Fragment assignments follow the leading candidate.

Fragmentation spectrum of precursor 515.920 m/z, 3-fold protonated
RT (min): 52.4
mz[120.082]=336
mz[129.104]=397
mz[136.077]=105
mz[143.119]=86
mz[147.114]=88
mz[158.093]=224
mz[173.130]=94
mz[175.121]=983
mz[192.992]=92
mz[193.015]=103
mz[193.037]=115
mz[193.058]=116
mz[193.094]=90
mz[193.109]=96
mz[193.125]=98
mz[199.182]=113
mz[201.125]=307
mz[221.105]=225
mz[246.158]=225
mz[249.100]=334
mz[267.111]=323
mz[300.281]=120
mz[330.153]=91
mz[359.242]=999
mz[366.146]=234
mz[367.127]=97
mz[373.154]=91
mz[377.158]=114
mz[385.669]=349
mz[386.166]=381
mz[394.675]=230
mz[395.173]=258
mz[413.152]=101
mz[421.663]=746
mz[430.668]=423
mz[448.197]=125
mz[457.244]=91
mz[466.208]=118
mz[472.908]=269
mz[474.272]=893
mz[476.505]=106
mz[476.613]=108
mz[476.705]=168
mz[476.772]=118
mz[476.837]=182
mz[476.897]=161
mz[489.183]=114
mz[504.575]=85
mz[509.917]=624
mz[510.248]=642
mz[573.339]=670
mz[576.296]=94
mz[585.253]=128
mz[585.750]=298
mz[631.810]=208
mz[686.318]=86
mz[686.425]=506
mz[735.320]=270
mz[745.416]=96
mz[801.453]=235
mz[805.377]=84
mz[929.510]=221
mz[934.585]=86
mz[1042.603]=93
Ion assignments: no ion series assigned
Call: no peptide assigned
Measured neutral mass: 1544.738 Da

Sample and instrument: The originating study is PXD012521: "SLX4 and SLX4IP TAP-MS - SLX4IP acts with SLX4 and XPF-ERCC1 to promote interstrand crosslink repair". Species: Homo sapiens. Sample conditions: strain: HEK293T; material: cells; treatment: mitomycin C; dose: 100 ng/ml; time: 24 h; extract: tandem affinity purification (streptavidin and S-protein beads). Proteins were proteolysed with trypsin. For these measurements the instrument was Q Exactive and fragmentation was done by HCD.